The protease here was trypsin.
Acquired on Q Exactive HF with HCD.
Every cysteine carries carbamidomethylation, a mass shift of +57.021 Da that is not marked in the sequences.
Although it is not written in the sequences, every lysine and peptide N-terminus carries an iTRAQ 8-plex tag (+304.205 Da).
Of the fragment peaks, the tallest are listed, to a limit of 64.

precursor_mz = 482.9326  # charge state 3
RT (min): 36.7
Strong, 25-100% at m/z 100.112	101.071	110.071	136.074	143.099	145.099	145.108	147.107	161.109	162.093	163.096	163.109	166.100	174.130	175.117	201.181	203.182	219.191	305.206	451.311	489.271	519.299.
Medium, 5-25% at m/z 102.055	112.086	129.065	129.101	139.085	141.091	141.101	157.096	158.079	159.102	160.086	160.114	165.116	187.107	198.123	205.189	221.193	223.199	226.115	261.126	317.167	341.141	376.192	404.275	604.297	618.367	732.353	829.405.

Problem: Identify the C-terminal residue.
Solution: R, that is, arginine.

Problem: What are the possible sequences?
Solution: VDVPQDLSNR, 0.99

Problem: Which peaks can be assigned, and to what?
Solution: imm(Q) (101.071), imm(R-NH3) (112.086), y1 (175.117), whole tag (305.206), y3 (376.192), b1 (404.275), y4 (489.271), b2 (519.299), y5 (604.297), b3 (618.367), y6 (732.353), y7 (829.405)

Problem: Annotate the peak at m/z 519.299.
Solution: m/z 519.299 is identified as b2, representing the first 2 residues (VD), charge 1+.